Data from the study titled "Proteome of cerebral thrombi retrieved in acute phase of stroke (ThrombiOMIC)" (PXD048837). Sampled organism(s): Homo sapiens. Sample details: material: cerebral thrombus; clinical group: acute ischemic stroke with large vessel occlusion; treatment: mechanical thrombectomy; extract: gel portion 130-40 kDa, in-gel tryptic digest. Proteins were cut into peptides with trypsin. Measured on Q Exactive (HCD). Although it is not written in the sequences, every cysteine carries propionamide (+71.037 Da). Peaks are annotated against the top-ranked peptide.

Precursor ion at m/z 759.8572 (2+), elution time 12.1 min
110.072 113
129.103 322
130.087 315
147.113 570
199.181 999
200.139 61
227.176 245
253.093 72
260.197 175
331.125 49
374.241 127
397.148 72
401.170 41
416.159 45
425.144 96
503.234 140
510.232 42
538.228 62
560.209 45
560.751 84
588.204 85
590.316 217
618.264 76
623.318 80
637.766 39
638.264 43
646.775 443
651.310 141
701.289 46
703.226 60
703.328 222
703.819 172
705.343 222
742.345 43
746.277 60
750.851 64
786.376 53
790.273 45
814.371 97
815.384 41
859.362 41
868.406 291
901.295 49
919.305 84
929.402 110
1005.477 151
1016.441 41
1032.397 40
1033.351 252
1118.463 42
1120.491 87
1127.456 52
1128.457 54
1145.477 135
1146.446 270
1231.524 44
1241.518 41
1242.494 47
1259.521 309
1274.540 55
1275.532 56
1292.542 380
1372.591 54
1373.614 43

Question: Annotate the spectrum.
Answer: 147.113 y1+ +K | 260.197 y2+ +I | 374.241 y3+ +N | 590.316 y5+ +SE | 705.343 y6+ +D | 868.406 y7+ +Y | 503.234 y8++ +H | 1120.491 y9+ +D | 560.751 y9++ | 618.264 y10++ +D | 1292.542 y11+ +G | 646.775 y11++ | 227.176 b2+ +LI | 651.310 b6+ | 814.371 b7+ +Y | 929.402 b8+ +D | 1016.441 b9+ +S | 1145.477 b10+ +E | 1259.521 b11+ +N | 129.103 y1-H2O+ | 130.087 y1-NH3+ | 1274.540 y11-H2O+ | 637.766 y11-H2O++ | 638.264 y11-NH3++ | 1241.518 b11-H2O+ | 1242.494 b11-NH3+ | 199.181 a2+ | 623.318 a6+ | 786.376 a7+ | 1231.524 a11+ | 750.851 parent-H2O++ | 253.093 int(DH) | 331.125 int(SEN) | 401.170 int(IGDD) | 416.159 int(DHY) | 425.144 int(GDDH) | 110.072 H immonium | 1275.532 y11-H2O+ M+1

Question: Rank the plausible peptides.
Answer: LIGDDHYDSENIK
ID confidence: firm, 99%

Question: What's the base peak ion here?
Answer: Peak m/z 199.181 -> a2+: the first 2 residues (LI), charge 1+, minus CO.